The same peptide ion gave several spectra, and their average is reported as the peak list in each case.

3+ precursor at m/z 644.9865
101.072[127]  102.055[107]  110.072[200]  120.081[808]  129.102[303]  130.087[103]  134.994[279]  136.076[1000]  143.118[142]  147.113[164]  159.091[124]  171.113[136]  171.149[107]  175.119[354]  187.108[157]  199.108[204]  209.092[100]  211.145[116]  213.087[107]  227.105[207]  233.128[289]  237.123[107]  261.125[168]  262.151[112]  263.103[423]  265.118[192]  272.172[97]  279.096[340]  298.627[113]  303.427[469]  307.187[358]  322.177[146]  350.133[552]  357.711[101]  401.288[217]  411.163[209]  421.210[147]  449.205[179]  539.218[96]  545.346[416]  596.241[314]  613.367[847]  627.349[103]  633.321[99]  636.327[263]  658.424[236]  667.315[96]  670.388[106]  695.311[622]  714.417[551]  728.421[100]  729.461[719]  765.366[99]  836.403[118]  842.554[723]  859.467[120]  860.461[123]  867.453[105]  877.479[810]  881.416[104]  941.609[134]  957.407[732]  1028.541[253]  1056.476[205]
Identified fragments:
| m/z | ion |
|---|---|
| 101.072 | imm. Q |
| 110.072 | imm. H |
| 120.081 | imm. F |
| 136.076 | imm. Y |
| 171.113 | int. TP-CO |
| 175.119 | y1 |
| 199.108 | int. TP |
| 213.087 | int. PD |
| 237.123 | int. YT-CO |
| 263.103 | int. FD |
| 265.118 | int. YT |
| 298.627 | b5^2+ |
| 307.187 | y5^2+ |
| 357.711 | y6^2+ |
| 401.288 | y3 |
| 411.163 | b3 |
| 539.218 | b4 |
| 596.241 | b5 |
| 613.367 | y5 |
| 667.315 | a6 |
| 695.311 | b6 |
| 714.417 | y6 |
| 859.467 | y7-H2O |
| 860.461 | y7-H2O iso1 |
| 877.479 | y7 |
| 957.407 | b8 |
| 1056.476 | b9 |
First choice: [Carboxymethyl]-THNQGVFDVYTPDILR (prob. 99%)
Theoretical neutral mass: 1931.9377 Da
Intensity explained: 53%
Backbone bonds with an ion: 10 of 15
Protein: Formate acetyltransferase 1 (pflB, P09373)
Location: 144-159
Organism: Escherichia coli

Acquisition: Biological source: Escherichia coli. Dissociation method: HCD.